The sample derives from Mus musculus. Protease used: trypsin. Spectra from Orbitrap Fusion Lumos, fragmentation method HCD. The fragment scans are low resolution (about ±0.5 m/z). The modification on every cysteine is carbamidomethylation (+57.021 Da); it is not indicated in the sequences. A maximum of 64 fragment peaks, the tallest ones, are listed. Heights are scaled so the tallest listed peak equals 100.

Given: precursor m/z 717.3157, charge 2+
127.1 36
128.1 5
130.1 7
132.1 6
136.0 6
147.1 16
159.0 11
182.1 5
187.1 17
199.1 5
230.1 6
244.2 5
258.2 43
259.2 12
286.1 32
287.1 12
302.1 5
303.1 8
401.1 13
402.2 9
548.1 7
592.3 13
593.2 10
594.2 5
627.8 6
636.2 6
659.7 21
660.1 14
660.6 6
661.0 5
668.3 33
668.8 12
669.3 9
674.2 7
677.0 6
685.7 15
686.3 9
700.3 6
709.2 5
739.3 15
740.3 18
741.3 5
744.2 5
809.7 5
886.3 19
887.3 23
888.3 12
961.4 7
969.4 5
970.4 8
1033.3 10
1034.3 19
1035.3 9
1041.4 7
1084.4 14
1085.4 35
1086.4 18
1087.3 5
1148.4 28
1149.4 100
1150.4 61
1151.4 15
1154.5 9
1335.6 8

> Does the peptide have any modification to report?
Yes. Mods: oxidation on M4.

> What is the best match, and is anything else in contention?
VWDM[+15.9949]FFCEGVK 99%

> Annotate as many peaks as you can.
258.2: a2; 286.1: b2; 1148.4: y9; 886.3: y7; 147.1: y1; 739.3: y6; 401.1: b3; 592.3: y5; 159.0: imm. W; 1033.3: y8; 303.1: y3; 130.1: y1-NH3; 548.1: b4

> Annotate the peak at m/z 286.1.
That's b2 at m/z 286.1, in other words the first 2 residues (VW), charge 1+.